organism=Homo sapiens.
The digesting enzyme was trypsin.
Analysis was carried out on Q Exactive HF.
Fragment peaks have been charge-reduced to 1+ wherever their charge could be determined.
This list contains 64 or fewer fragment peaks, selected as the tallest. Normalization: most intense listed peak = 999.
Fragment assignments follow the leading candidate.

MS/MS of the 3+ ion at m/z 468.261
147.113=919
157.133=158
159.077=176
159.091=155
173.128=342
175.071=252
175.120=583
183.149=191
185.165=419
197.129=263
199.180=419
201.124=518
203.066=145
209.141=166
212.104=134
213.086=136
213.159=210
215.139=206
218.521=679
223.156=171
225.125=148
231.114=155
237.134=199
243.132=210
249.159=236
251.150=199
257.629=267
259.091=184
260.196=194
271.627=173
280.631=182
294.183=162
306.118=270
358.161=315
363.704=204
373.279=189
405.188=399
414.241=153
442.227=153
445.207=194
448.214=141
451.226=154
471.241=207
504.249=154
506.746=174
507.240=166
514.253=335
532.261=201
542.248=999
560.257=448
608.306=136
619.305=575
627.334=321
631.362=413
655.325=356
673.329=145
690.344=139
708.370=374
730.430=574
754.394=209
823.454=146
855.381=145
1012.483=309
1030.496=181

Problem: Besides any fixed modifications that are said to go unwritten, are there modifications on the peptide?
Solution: No modification to report.

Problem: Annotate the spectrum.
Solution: 147.113 is y1+, 159.077 is a2+, 212.104 is b4++, 260.196 is y2+, 271.627 is b5-H2O++, 280.631 is b5++, 306.118 is b3-H2O+, 358.161 is int. VEE, 373.279 is y3+, 405.188 is b4-H2O+, 442.227 is b8-H2O++, 451.226 is b8++, 471.241 is int. IVEE, 506.746 is b9-H2O++, 532.261 is a5+, 542.248 is b5-H2O+, 560.257 is b5+, 631.362 is y5+, 655.325 is b6-H2O+, 673.329 is b6+, 730.430 is y6+, 754.394 is b7-H2O+, 1012.483 is b9-H2O+, 1030.496 is b9+

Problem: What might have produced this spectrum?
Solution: EGHVHIVEELLK
Reliability: firm, 99%

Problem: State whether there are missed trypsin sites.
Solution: Count: 0.

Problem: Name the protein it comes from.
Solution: Kinase D-interacting substrate of 220 kDa (KIDINS220, Q9ULH0), residues 81 to 92.